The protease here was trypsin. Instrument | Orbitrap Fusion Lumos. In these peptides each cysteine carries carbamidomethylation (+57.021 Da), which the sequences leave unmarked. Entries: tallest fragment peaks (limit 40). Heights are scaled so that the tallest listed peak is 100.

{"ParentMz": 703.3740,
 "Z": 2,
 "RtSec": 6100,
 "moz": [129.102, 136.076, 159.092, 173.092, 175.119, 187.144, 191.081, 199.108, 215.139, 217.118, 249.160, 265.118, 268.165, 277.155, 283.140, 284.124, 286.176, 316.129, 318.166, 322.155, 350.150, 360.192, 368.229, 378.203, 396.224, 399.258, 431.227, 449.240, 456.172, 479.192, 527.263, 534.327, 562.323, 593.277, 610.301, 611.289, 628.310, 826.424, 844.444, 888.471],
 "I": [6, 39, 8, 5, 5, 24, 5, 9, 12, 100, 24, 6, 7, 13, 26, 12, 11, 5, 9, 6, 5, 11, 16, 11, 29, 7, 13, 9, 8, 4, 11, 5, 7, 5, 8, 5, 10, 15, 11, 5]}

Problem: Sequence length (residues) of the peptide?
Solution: Residue count: 13.

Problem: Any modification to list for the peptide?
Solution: No, nothing to report.

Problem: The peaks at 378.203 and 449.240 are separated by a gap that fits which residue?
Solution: The match is alanine (A): gap 71.037, residue mass 71.037.

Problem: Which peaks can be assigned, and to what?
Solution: 217.118 = y2, 318.166 = y3, 277.155 = b2, 378.203 = b3, 449.240 = b4, 562.323 = b5, 199.108 = y2-H2O, 360.192 = b3-H2O, 431.227 = b4-H2O, 249.160 = a2, 534.327 = a5, 173.092 = internal-TA, 187.144 = internal-LT-CO, 215.139 = internal-LT, 268.165 = internal-LTA-H2O, 283.140 = internal-PAN, 286.176 = internal-LTA, 396.224 = internal-LPAN, 399.258 = internal-LTAL, 527.263 = internal-PANIM, 628.310 = internal-PANIMT, 136.076 = immonium Y

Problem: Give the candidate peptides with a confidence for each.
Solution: YLTALPANIMTPT
Conf.: 0.99

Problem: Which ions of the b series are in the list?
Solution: b2, b3, b4 and b5.

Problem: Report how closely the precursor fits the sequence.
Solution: +0.8 ppm, based on a calculated m/z of 703.3734.

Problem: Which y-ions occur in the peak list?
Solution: y2 and y3.

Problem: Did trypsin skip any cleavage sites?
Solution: Missed cleavages: none.